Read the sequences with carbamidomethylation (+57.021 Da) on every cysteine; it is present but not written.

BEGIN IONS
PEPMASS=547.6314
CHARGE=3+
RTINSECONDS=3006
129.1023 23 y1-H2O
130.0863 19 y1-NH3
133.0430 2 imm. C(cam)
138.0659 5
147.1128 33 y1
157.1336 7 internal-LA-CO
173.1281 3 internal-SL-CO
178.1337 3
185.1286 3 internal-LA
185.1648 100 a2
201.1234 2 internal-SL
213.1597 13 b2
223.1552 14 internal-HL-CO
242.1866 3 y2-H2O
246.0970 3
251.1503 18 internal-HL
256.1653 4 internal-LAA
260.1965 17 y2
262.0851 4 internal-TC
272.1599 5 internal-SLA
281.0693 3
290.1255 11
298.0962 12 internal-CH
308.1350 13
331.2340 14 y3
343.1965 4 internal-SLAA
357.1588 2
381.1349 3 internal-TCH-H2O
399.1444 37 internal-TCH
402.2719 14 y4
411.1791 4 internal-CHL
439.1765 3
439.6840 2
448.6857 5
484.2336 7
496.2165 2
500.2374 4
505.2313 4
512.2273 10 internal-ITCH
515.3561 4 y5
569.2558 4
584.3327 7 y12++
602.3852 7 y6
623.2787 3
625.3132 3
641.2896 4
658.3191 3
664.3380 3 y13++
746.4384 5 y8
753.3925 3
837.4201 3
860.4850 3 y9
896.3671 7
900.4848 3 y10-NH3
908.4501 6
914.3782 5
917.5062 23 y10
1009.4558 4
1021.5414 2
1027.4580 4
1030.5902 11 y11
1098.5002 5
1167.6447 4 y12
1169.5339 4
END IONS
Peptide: VITCHLGNGSSLAAIK (confidence 99%)
Molecular formula: C70H121N21O22S
Monoisotopic mass: 1639.8716 Da
Matched intensity: 78%
Backbone bonds with an ion: 13 of 15
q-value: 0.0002

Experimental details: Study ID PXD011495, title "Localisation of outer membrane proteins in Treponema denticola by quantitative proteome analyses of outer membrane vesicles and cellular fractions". The sample under study is from Treponema denticola ATCC 35405. Experimental condition: strain: ATCC 35405. Digestion: trypsin. Instrument: Q Exactive.